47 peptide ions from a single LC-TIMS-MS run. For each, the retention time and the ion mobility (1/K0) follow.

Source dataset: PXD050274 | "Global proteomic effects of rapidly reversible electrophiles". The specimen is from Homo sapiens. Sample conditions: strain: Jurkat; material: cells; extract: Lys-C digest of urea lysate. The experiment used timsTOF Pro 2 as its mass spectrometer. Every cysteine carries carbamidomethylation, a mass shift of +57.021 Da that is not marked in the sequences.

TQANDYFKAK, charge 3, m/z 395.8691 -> 1/K0 0.736, RT 19.5 min
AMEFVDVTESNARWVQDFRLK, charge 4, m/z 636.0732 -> 1/K0 0.899, RT 41.1 min
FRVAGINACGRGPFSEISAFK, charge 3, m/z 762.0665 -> 1/K0 0.968, RT 35.9 min
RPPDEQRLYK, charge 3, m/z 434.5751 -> 1/K0 0.718, RT 15.7 min
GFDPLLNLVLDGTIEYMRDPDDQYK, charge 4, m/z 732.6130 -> 1/K0 0.946, RT 55.3 min
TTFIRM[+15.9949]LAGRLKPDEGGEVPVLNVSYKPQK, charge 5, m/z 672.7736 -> 1/K0 0.989, RT 34.9 min
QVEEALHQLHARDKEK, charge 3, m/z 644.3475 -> 1/K0 0.893, RT 17.6 min
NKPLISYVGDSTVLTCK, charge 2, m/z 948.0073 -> 1/K0 1.149, RT 32.7 min
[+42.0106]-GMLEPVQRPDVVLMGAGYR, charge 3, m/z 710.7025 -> 1/K0 0.928, RT 39.2 min
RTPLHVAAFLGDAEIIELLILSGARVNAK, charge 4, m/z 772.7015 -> 1/K0 1.016, RT 52.5 min
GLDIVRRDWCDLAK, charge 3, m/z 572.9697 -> 1/K0 0.812, RT 32.7 min
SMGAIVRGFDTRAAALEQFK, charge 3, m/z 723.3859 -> 1/K0 0.988, RT 36.3 min
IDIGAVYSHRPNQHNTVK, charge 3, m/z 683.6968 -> 1/K0 0.931, RT 22.8 min
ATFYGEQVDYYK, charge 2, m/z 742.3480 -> 1/K0 1.039, RT 30.1 min
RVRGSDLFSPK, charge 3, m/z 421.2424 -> 1/K0 0.790, RT 20.2 min
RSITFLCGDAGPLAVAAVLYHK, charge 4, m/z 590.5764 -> 1/K0 0.908, RT 43.5 min
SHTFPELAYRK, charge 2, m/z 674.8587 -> 1/K0 0.976, RT 23.1 min
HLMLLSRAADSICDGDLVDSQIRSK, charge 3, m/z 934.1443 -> 1/K0 1.171, RT 34.1 min
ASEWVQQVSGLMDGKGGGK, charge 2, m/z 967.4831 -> 1/K0 1.154, RT 35.5 min
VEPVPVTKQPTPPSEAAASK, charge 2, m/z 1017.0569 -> 1/K0 1.172, RT 22.5 min
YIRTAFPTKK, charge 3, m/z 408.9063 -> 1/K0 0.724, RT 18.5 min
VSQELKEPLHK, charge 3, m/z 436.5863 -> 1/K0 0.742, RT 17.4 min
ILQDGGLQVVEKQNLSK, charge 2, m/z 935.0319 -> 1/K0 1.214, RT 28.3 min
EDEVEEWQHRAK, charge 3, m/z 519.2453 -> 1/K0 0.767, RT 20.8 min
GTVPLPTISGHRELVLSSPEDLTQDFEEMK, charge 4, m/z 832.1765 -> 1/K0 1.033, RT 42.2 min
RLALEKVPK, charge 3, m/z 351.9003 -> 1/K0 0.742, RT 19.1 min
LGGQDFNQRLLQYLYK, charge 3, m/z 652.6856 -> 1/K0 0.875, RT 40.1 min
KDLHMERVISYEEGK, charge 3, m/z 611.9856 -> 1/K0 0.889, RT 22.9 min
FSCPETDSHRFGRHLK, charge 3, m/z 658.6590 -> 1/K0 0.908, RT 18.2 min
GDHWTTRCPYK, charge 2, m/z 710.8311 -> 1/K0 0.962, RT 17.6 min
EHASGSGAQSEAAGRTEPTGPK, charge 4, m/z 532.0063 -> 1/K0 0.800, RT 13.7 min
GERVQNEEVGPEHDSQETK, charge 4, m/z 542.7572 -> 1/K0 0.811, RT 14.9 min
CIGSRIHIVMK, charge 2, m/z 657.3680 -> 1/K0 0.997, RT 23.5 min
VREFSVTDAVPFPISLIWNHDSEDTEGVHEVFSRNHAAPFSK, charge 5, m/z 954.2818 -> 1/K0 1.048, RT 44.6 min
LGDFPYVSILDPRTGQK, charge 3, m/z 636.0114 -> 1/K0 0.931, RT 40.6 min
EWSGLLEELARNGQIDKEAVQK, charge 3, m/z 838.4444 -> 1/K0 1.067, RT 39.2 min
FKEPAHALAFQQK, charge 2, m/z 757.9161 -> 1/K0 1.024, RT 22.7 min
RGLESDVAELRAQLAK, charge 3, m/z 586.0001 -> 1/K0 0.835, RT 32.8 min
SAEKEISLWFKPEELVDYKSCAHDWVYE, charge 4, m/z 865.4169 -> 1/K0 1.055, RT 41.9 min
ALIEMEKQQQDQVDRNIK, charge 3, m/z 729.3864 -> 1/K0 0.967, RT 24.7 min
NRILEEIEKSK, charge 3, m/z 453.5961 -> 1/K0 0.756, RT 24.8 min
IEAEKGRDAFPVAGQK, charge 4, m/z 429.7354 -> 1/K0 0.804, RT 20.2 min
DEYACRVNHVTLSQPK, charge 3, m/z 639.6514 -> 1/K0 0.918, RT 22.3 min
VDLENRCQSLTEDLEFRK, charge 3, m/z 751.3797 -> 1/K0 0.995, RT 30.5 min
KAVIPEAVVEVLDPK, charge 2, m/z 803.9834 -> 1/K0 1.090, RT 39.6 min
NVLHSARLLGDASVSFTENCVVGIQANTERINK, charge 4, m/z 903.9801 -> 1/K0 1.109, RT 37.3 min
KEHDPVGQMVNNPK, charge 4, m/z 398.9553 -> 1/K0 0.772, RT 18.0 min